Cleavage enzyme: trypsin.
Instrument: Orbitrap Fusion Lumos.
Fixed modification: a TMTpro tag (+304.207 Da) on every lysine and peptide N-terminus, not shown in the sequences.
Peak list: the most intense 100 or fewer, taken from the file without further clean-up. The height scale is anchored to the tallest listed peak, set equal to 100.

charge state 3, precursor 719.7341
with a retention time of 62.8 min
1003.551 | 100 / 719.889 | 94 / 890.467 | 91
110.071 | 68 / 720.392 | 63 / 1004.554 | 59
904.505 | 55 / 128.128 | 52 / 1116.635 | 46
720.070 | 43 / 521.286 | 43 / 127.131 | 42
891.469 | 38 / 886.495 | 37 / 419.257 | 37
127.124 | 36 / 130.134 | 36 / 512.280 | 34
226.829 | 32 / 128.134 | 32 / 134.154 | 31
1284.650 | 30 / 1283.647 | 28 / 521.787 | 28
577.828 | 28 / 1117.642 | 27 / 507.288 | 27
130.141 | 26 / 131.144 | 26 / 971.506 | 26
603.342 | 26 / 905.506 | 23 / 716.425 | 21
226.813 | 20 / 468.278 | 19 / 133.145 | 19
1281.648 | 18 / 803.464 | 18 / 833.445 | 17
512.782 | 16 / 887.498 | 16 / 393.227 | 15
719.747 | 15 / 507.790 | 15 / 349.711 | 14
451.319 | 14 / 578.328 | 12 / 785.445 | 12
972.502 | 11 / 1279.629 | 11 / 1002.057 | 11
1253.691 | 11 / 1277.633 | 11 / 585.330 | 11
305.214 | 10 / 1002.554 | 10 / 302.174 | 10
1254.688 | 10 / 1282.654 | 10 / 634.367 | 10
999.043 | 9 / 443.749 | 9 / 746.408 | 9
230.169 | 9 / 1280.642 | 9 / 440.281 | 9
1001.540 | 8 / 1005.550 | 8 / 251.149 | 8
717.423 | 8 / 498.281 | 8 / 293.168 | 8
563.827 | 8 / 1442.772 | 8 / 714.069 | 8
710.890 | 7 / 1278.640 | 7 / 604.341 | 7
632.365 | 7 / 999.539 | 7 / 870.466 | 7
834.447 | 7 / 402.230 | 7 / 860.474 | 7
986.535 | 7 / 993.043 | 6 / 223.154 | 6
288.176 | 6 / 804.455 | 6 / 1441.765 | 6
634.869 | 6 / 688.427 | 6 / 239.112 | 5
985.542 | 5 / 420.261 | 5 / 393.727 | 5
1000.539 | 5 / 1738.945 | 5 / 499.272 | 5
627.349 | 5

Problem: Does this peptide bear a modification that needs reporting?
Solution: No, none.

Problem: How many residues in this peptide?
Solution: It contains 18 residues.

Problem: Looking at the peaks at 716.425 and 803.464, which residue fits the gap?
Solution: The match is serine (S): gap 87.039, residue mass 87.032.

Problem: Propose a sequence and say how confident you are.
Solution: NPSISTHLLGSNASSVIR
Estimated confidence: 99%

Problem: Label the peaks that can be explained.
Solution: 1003.551 y10, 890.467 y9, 110.071 Imm-H, 1004.554 y10 M+1, 904.505 b6, 128.128 tag reporter, 1116.635 y11, 521.286 b7 2+, 127.131 tag reporter, 891.469 y9 M+1, 886.495 b6-H2O, 419.257 b1, 127.124 tag reporter, 130.134 tag reporter, 512.280 b7-H2O 2+, 128.134 tag reporter, 134.154 tag reporter, 521.787 b7 2+ M+1, 577.828 b8 2+, 1117.642 y11 M+1, 130.141 tag reporter, 131.144 tag reporter, 603.342 b3, 905.506 b6 M+1, 716.425 b4, 133.145 tag reporter, 803.464 b5, 833.445 y8, 512.782 b7-H2O 2+ M+1, 887.498 b6-H2O M+1, 578.328 b8 2+ M+1, 785.445 b5-H2O, 1253.691 y12, 585.330 b3-H2O, 305.214 cleaved tag, 1254.688 y12 M+1, 634.367 b9 2+, 746.408 y7, 1005.550 y10 M+2, 251.149 int HL, 717.423 b4 M+1, 1442.772 y14 M+1, 714.069 parent-NH3 3+, 604.341 b3 M+1, 632.365 y6, 834.447 y8 M+1, 986.535 y10-NH3, 223.154 int HL-CO, 1441.765 y14, 634.869 b9 2+ M+1, 688.427 a4, 239.112 int TH, 985.542 y10-H2O, 420.261 b1 M+1, 1738.945 y17, 627.349 y12 2+

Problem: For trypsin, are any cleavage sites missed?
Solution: None were missed.

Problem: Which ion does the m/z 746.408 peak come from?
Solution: The annotation at m/z 746.408 is y7, which stands for the last 7 residues (NASSVIR), charge 1+.

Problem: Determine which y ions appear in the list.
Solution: y6, y7, y8, y9, y10, y11, y12, y14 and y17.

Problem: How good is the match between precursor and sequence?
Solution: The deviation from the calculated m/z of 719.7364 is -3.2 ppm.